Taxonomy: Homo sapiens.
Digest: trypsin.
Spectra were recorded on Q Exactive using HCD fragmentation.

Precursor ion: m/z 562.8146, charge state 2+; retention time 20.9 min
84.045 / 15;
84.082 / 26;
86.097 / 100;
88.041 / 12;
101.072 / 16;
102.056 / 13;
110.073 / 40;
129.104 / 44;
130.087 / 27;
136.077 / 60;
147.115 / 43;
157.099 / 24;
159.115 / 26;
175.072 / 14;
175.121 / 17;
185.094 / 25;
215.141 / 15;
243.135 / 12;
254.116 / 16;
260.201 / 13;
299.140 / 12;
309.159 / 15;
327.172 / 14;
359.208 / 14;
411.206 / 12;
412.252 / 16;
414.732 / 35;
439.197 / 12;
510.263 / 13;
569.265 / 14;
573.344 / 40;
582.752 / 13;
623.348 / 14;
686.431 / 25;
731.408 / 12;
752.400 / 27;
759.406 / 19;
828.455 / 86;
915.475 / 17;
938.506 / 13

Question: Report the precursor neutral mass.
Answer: M = (m/z − 1.00728) × 2 = 1123.615 Da.

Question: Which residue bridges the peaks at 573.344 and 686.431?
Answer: Gap: 113.087 | Match: leucine or isoleucine (L/I) | Residue mass: 113.084

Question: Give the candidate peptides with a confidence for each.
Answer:
1. SVDHLTIPSR, 99%

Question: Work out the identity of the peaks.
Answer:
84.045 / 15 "unassigned";
84.082 / 26 "unassigned";
86.097 / 100 "immonium L/I";
88.041 / 12 "immonium D";
101.072 / 16 "unassigned";
102.056 / 13 "unassigned";
110.073 / 40 "immonium H";
129.104 / 44 "unassigned";
130.087 / 27 "unassigned";
136.077 / 60 "unassigned";
147.115 / 43 "unassigned";
157.099 / 24 "unassigned";
159.115 / 26 "a2";
175.072 / 14 "unassigned";
175.121 / 17 "y1";
185.094 / 25 "unassigned";
215.141 / 15 "unassigned";
243.135 / 12 "unassigned";
254.116 / 16 "unassigned";
260.201 / 13 "unassigned";
299.140 / 12 "unassigned";
309.159 / 15 "unassigned";
327.172 / 14 "b6^2";
359.208 / 14 "y3";
411.206 / 12 "a4";
412.252 / 16 "y7^2";
414.732 / 35 "unassigned";
439.197 / 12 "b4";
510.263 / 13 "unassigned";
569.265 / 14 "unassigned";
573.344 / 40 "y5";
582.752 / 13 "unassigned";
623.348 / 14 "unassigned";
686.431 / 25 "y6";
731.408 / 12 "unassigned";
752.400 / 27 "unassigned";
759.406 / 19 "unassigned";
828.455 / 86 "unassigned";
915.475 / 17 "unassigned";
938.506 / 13 "y8"

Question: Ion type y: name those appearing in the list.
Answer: y1, y3, y5, y6, y7 and y8.